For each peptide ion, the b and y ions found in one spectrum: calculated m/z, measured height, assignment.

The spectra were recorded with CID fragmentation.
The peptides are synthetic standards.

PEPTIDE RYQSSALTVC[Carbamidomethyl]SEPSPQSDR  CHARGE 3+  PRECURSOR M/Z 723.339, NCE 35
290.146 0.01 y2
301.648 0.05 y5(2+)
345.164 0.01 y6(2+)
377.178 0.07 y3
393.691 0.29 y7(2+)
403.711 0.02 b7(2+)
448.230 0.02 b3
454.235 0.03 b8(2+)
458.212 0.02 y8(2+)
501.728 0.03 y9(2+)
503.769 0.04 b9(2+)
505.237 0.03 y4
535.262 0.02 b4
581.743 0.10 y10(2+)
583.785 0.11 b10(2+)
602.289 0.12 y5
622.294 0.05 b5
627.301 0.09 b11(2+)
631.278 0.07 y11(2+)
681.801 0.12 y12(2+)
689.321 0.12 y6
691.822 1.00 b12(2+)
693.331 0.17 b6
738.343 0.03 y13(2+)
740.348 0.02 b13(2+)
773.862 0.03 y14(2+)
783.865 0.05 b14(2+)
786.374 0.99 y7
806.416 0.12 b7
817.378 0.02 y15(2+)
832.391 0.03 b15(2+)
860.894 0.03 y16(2+)
896.420 0.09 b16(2+)
907.463 0.07 b8
915.417 0.09 y8
924.923 0.01 y17(2+)
939.936 0.03 b17(2+)
997.450 0.06 b18(2+)
1002.449 0.10 y9
1006.532 0.18 b9
1162.479 0.10 y10
1166.562 0.03 b10
1253.594 0.02 b11
1382.637 0.12 b12

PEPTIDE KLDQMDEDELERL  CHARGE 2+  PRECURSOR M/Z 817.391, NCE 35
242.186 0.03 b2
288.203 0.13 y2
357.213 0.33 b3
417.246 0.12 y3
430.695 0.01 b7(2+)
452.225 0.04 y7(2+)
485.272 0.03 b4
488.208 0.03 b8(2+)
530.330 0.33 y4
552.729 0.01 b9(2+)
575.258 0.01 y9(2+)
616.312 0.10 b5
639.288 0.01 y10(2+)
659.372 0.86 y5
696.801 0.03 y11(2+)
731.339 0.61 b6
751.843 0.55 b12(2+)
753.343 0.09 y12(2+)
774.399 0.40 y6
860.382 0.11 b7
903.442 1.00 y7
975.409 0.60 b8
1018.469 0.88 y8
1104.451 0.16 b9
1149.509 0.66 y9
1217.535 0.10 b10
1277.568 0.55 y10
1346.578 0.14 b11
1392.595 0.78 y11
1505.679 0.39 y12

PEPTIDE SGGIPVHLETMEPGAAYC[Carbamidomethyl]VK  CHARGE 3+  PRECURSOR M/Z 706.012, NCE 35
315.166 0.10 b4
381.219 0.01 b8(2+)
406.212 0.05 y3
433.215 0.94 y8(2+)
445.740 0.02 b9(2+)
496.264 0.01 b10(2+)
497.737 0.06 y9(2+)
511.287 0.02 b6
561.784 0.08 b11(2+)
563.257 0.03 y10(2+)
569.275 0.17 y4
613.781 0.08 y11(2+)
626.306 1.00 b12(2+)
640.312 0.15 y5
648.346 0.02 b7
674.832 0.11 b13(2+)
678.302 0.08 y12(2+)
711.349 0.05 y6
734.844 0.03 y13(2+)
738.861 0.16 b15(2+)
761.430 0.01 b8
768.371 0.14 y7
774.380 0.10 b16(2+)
803.374 0.02 y14(2+)
852.908 0.04 y15(2+)
855.911 0.05 b17(2+)
865.424 0.91 y8
890.473 0.04 b9
901.434 0.72 y16(2+)
935.927 0.03 b18(2+)
957.976 0.02 y17(2+)
985.461 0.10 b19(2+)
986.487 0.04 y18(2+)
991.521 0.05 b10
994.466 0.08 y9
1122.561 0.07 b11
1251.604 0.43 b12